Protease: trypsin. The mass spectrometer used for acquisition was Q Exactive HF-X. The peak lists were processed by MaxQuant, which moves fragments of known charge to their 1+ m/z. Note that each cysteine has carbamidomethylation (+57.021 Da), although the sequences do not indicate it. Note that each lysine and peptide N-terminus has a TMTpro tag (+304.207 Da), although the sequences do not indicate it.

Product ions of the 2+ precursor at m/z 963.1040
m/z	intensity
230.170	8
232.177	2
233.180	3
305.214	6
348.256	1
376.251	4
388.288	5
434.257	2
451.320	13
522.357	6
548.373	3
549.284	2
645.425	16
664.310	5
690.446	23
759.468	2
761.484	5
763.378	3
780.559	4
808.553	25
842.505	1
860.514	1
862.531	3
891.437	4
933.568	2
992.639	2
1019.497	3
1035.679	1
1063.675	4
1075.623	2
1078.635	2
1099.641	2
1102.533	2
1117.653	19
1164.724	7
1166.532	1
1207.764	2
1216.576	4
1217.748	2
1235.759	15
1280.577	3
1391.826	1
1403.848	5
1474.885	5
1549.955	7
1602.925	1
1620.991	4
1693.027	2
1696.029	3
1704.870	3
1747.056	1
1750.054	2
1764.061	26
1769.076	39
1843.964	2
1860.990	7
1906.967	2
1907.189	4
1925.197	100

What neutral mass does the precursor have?
Neutral mass: 1924.193 Da; formula: (m/z − 1.00728) × 2.

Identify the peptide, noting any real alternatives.
1) AKPSATAPAAK, probability 0.99

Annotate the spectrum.
305.214: tag ion, 348.256: a(1), 376.251: b(1), 451.320: y(1), 522.357: y(2), 690.446: y(4), 761.484: y(5), 780.559: a(2), 808.553: b(2), 862.531: y(6), 933.568: y(7), 992.639: b(4), 1035.679: a(5), 1063.675: b(5), 1099.641: y(9)-H2O, 1117.653: y(9), 1164.724: b(6), 1207.764: a(7), 1217.748: b(7)-H2O, 1235.759: b(7), 1403.848: b(9), 1474.885: b(10), 1549.955: y(10), 1925.197: p

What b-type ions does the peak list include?
b1, b2, b4, b5, b6, b7, b9 and b10.

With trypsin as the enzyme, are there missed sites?
It has none.

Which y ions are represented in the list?
y1, y2, y4, y5, y6, y7, y9 and y10.